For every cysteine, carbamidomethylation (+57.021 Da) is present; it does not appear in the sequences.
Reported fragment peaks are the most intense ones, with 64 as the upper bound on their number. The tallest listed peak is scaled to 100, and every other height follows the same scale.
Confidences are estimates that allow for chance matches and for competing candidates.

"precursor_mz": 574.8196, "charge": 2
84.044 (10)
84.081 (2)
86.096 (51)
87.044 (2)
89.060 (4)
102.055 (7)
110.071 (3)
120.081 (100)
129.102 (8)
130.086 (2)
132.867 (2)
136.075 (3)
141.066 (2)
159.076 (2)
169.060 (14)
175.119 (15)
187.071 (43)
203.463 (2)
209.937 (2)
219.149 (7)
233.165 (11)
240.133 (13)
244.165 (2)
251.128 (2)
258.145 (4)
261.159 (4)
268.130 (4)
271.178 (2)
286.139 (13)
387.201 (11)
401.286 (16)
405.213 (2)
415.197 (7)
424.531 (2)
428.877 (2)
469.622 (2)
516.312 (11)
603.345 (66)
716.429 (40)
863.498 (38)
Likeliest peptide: EGVFLSDLLR 99%
Chemical formula: C52H85N13O16; Monoisotopic mass: 1147.6237 Da; Precursor mass error: +0.8 ppm; Intensity explained: 86%; Backbone bonds with an ion: 7 of 9; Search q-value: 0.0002; Precursor neutral mass: 1147.625 Da
Peak labels: 84.044 immonium E-H2O, 86.096 immonium L/I, 102.055 a1, 120.081 immonium F, 159.076 a2, 169.060 b2-H2O, 175.119 y1, 187.071 b2, 233.165 internal FL-CO, 258.145 a3, 261.159 internal FL, 268.130 b3-H2O, 271.178 y2-NH3, 286.139 b3, 401.286 y3, 415.197 b4-H2O, 516.312 y4, 603.345 y5, 716.429 y6, 863.498 y7

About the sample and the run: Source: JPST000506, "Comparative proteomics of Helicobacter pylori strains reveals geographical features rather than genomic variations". Conditions of this sample: organism: Helicobacter pylori. Digestion of the proteins employed trypsin.